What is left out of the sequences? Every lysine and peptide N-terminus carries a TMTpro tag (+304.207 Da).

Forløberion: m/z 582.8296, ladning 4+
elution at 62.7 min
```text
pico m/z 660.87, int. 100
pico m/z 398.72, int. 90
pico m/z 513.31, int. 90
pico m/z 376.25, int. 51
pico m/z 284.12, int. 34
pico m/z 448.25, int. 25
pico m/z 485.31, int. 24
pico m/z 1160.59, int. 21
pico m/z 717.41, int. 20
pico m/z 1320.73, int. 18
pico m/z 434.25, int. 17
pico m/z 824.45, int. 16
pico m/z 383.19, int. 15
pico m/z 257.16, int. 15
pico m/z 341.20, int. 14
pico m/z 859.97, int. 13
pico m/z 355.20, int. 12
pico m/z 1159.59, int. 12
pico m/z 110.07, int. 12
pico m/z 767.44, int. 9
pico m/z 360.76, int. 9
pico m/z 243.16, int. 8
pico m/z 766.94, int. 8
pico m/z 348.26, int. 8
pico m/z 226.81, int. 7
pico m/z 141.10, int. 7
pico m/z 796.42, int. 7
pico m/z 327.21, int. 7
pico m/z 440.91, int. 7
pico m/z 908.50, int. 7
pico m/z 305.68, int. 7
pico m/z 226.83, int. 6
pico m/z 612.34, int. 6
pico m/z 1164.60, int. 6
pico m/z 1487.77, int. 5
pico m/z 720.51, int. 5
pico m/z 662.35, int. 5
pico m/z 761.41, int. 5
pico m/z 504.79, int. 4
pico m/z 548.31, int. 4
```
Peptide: AHPADVLPQEMDKLR, probability 99%
Calculated mass: 2327.2917 Da | Matched intensity: 84% | Backbone bonds with an ion: 10 of 14 | Neutral mass: 2327.289 Da
Annotation: 720.51 y3 +KLR, 360.76 y3++, 548.31 y6++ +EMD, 612.34 y7++ +Q, 1320.73 y8 +P, 660.87 y8++, 440.91 y8+++, 717.41 y9++ +L, 766.94 y10++ +V, 824.45 y11++ +D, 859.97 y12++ +A, 908.50 y13++ +P, 376.25 b1 +A, 513.31 b2 +H, 257.16 b2++, 305.68 b3++ +P, 341.20 b4++ +A, 796.42 b5 +D, 398.72 b5++, 448.25 b6++ +V, 504.79 b7++ +L, 348.26 a1, 485.31 a2, 284.12 internal PAD, 383.19 internal PADV, 110.07 imm. H, 767.44 y10++ 13C

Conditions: The digest was prepared with trypsin. Instrument | Orbitrap Fusion Lumos.